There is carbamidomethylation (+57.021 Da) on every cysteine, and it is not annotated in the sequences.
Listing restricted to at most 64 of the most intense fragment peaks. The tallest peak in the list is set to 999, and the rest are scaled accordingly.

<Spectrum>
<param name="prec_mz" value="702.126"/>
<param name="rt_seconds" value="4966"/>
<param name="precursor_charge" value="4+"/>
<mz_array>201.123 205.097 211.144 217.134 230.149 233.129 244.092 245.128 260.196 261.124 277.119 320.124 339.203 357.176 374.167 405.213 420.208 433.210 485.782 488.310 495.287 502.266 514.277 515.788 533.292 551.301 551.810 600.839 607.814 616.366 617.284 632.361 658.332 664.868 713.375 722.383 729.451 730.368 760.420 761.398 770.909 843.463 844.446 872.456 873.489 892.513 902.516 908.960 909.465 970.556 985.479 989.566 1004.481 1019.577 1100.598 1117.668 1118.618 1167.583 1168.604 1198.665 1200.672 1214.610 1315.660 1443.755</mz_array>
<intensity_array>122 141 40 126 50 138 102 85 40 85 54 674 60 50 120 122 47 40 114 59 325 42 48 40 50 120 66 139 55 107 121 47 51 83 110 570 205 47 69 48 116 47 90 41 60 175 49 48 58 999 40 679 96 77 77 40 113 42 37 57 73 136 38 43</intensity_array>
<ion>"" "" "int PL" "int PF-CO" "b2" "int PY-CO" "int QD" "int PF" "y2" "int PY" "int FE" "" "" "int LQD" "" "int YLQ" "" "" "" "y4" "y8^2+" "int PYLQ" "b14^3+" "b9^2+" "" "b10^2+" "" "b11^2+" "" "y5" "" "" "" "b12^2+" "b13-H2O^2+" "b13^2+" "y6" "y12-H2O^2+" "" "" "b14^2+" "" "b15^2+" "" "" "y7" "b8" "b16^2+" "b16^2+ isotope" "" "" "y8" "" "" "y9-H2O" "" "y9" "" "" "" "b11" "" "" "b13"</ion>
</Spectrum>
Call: KTPLPDHIQAVQDPFEPYLQDIIK
ID confidence: near certain
Chemical formula: C130H201N31O38
Monoisotopic mass: 2804.4749 Da
Backbone bonds with an ion: 15 of 23
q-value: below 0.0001
From protein: Ubiquinol cytochrome c reductase subunit QCR7 (QCR, D8LK78)
Protein positions: 75-98
Apparently also in the isolation window: GFDIPLQVLSGEK (2+, m/z 701.88): 205.097 is b2, 320.124 is b3, 420.208 is y4, 433.210 is b4, 533.292 is y5, 632.361 is y6, 760.420 is y7, 970.556 is y9, 1198.665 is y11

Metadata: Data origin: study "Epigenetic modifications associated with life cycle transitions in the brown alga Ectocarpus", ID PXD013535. This sample is of Ectocarpus siliculosus origin. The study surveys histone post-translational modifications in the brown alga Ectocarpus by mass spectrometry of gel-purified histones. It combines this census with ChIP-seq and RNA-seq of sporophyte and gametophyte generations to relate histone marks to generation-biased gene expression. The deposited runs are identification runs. The digesting enzyme was trypsin. Instrument: Q Exactive HF-X; fragmentation: HCD.